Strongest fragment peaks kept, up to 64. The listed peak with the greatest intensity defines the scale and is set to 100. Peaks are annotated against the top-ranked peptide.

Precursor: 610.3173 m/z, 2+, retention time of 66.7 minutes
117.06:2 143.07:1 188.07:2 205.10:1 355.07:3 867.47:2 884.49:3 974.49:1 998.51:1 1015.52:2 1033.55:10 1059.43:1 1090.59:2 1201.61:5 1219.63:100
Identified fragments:
ion	m/z
y1	205.10
b7-NH3	867.47
b7	884.49
y7-NH3	974.49
b8-NH3	998.51
b8	1015.52
y8	1090.59
p	1219.63
First choice: EVTRRIEMW
Match confidence: very likely
Molecular formula: C53H86N16O15S
Bonds covered: 3 of 8
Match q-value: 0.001
Source protein: Kinesin-like protein KIF13A (KIF13A, Q9H1H9)
Stretches of unproven order: V2-E7

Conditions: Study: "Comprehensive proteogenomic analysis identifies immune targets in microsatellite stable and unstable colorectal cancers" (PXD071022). The sample was obtained from Homo sapiens. Conditions of this sample: material: primary tumor tissue (large intestine); clinical group: colorectal adenocarcinoma; extract: HLA class I peptides (W6/32 immunoprecipitation). Was there a digestion step? No, the peptides were measured without protease treatment. Acquisition was done on Orbitrap Ascend.